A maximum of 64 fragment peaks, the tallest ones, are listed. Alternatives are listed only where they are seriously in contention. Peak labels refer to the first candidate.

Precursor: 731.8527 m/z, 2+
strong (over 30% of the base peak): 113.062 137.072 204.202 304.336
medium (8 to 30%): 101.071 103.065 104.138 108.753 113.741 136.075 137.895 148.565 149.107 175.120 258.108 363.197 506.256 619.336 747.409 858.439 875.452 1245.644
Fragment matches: y1 +R (175.120), y3 +TS (363.197), y4 +E(+14.02) (506.256), y5 +L (619.336), y6 +Q (747.409), y7 +Q (875.452), y10 +QEL (1245.644), y7-NH3 (858.439), Q immonium (101.071)
Candidates, best first:
1) GC(+57.02)QELQQLE(+14.02)TSR (90%)
Mods: carbamidomethylation on C2 and methylation on E9; Molecular formula: C58H99N19O23S; Calculated monoisotopic mass: 1461.6882 Da; Bonds covered: 7 of 11; Neutral mass: 1461.691 Da

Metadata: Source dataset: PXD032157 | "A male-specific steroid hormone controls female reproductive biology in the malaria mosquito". Derived from Anopheles gambiae str. PEST. Sample details: material: female atrium (lower reproductive tract); treatment: mated to unlabelled male; time: 24 hours post-mating; extract: pellet (insoluble fraction). Protein cleavage by trypsin. MS2 spectra: HCD, acquired on Q Exactive HF.